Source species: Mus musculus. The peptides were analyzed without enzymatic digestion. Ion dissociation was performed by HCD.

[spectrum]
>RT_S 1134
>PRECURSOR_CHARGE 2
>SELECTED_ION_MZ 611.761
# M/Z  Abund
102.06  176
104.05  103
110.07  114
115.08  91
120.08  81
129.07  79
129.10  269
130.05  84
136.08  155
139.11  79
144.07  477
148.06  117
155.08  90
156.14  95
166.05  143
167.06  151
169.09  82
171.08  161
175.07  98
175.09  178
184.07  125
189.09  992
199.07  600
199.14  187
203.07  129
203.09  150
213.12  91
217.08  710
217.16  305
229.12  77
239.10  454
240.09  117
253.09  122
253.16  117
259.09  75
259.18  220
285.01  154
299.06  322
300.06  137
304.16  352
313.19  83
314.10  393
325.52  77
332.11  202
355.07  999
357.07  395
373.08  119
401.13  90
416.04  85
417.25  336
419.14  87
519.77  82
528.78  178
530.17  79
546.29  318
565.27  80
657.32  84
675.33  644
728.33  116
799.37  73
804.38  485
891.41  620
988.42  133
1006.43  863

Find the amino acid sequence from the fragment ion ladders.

The precursor, m/z 611.761 with charge state 2+, has neutral mass 1221.507 Da.

y series, C-terminal end first, starting from the mass of water plus a proton (19.018):
y1 148.06: +129.04 = E
y2 304.16: +156.10 = R
y3 417.25: +113.09 = L/I
y4 546.29: +129.04 = E
y5 675.33: +129.04 = E
y6 804.38: +129.05 = E
y7 891.41: +87.03 = S
y8 1006.43: +115.02 = D
Intact peptide (MH+) less the final y ion: 216.08 = possibly C + L/I, or D + T, or E + S (order not shown)

b series, N-terminal residue first, counted from a proton (1.007):
b2 217.08: +216.07 = possibly D + T, or E + S (order not shown)
b3 332.11: +115.03 = D
b4 419.14: +87.03 = S

Sequence with mass gaps: <216.07>DSEEELRE. L is written for L/I.

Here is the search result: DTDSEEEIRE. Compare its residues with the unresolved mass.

216.07 Da is DT, whose residues add up to 216.075.
The whole peptide comes to 1221.500 Da, against 1221.507 measured.

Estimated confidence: 0.99
Fragment assignments: 189.09 (a2), 1006.43 (y8), 217.08 (b2), 675.33 (y5), 891.41 (y7), 199.07 (b2-H2O), 804.38 (y6), 314.10 (b3-H2O), 304.16 (y2), 417.25 (y3), 546.29 (y4), 332.11 (b3), 102.06 (imm. E), 988.42 (y8-H2O), 203.07 (int(DS)), 148.06 (y1), 175.07 (int(DS-CO)), 401.13 (b4-H2O), 419.14 (b4), 657.32 (y5-H2O), 130.05 (y1-H2O), 530.17 (b5-H2O), 259.09 (int(EE))